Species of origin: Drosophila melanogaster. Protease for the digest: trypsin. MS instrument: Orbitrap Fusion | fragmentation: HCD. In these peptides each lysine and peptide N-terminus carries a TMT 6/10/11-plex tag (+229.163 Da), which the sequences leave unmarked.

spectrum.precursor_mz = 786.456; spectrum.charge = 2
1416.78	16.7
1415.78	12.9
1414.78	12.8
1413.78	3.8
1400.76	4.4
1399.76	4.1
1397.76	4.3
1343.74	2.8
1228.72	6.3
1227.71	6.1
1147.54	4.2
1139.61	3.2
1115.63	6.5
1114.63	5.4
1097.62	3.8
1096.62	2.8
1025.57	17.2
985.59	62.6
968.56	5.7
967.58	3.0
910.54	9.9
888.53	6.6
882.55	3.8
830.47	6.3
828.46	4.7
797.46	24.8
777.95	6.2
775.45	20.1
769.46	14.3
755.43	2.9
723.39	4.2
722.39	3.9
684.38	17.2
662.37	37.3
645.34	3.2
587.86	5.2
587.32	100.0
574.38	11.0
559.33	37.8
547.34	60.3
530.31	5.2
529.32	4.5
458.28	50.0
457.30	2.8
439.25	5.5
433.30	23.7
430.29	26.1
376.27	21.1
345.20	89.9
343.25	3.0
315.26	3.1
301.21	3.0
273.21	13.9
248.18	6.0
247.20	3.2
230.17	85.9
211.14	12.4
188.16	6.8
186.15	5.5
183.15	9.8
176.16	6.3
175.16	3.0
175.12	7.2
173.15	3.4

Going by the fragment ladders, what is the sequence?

Precursor m/z 786.456, charge 2+, neutral mass 1570.897 Da.

With water plus a proton (19.018) as the starting point, the y ladder from the C-terminus reads:
y1 376.27: +357.25 = K(+229.16)
y2 433.30: +57.03 = G
y3 547.34: +114.04 = N
y4 662.37: +115.03 = D
y5 775.45: +113.08 = L/I
y6 888.53: +113.08 = L/I
y7 985.59: +97.06 = P
y8 1114.63: +129.04 = E
y9 1227.71: +113.08 = L/I
Remaining mass between the last y ion and MH+: 344.19 = D with the terminal +229.16

b series from the N-terminal end, starting value H+ (1.007):
b1 345.20: +344.19 = D with the terminal +229.16
b2 458.28: +113.08 = L/I
b3 587.32: +129.04 = E
b4 684.38: +97.06 = P
b5 797.46: +113.08 = L/I
b6 910.54: +113.08 = L/I
b7 1025.57: +115.03 = D
b8 1139.61: +114.04 = N
Beyond the last b ion, up to the whole peptide (MH+, less water): 414.28 = possibly G + K(+229.16) (order not shown)

The matching peptide is DLEPLIDNGK; 1570.897 Da is its calculated mass. The ladders do not distinguish L from I.

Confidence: 99%
Identified fragments: int. PL-CO (183.15); int. PL (211.14); cleaved tag (230.17); b1 (345.20); y1 (376.27); a2 (430.29); y2 (433.30); int. PLID (439.25); b2 (458.28); y3-NH3 (530.31); y3 (547.34); a3 (559.33); b3 (587.32); y4-NH3 (645.34); y4 (662.37); b4 (684.38); a5 (769.46); y5 (775.45); parent-NH3²⁺ (777.95); b5 (797.46); a6 (882.55); y6 (888.53); b6 (910.54); y7-H2O (967.58); y7-NH3 (968.56); y7 (985.59); b7 (1025.57); y8-H2O (1096.62); y8-H2O 13C (1097.62); y8 (1114.63); y8 13C (1115.63); b8 (1139.61); y9 (1227.71); y9 13C (1228.72)